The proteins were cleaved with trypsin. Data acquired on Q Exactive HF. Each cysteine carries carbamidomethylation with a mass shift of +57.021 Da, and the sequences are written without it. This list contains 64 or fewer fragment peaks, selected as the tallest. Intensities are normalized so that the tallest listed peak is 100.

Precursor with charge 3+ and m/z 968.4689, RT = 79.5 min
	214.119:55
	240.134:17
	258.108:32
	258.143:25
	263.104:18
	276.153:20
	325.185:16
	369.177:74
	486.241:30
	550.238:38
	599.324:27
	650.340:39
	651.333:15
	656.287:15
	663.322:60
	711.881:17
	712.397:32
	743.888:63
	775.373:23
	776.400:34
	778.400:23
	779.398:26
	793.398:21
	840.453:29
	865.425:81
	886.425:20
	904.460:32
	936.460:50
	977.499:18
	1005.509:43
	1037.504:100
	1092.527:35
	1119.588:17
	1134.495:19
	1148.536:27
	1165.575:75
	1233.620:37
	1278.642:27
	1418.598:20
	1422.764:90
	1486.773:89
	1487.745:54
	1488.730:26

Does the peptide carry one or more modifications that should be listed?
No, none to report.

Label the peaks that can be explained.
276.153 -> y2 +EK, 650.340 -> y6, 778.400 -> y7 +Q, 865.425 -> y8 +S, 936.460 -> y9 +A, 1037.504 -> y10 +T, 1165.575 -> y11 +Q, 1278.642 -> y12 +I, 258.143 -> b2 +EK, 793.398 -> b6, 977.499 -> b8 +AL, 1092.527 -> b9 +D, 1148.536 -> y11-NH3, 240.134 -> b2-H2O, 775.373 -> b6-H2O

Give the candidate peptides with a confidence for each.
* EKLCYVALDFEQEIQTASQSSSLEK: 99%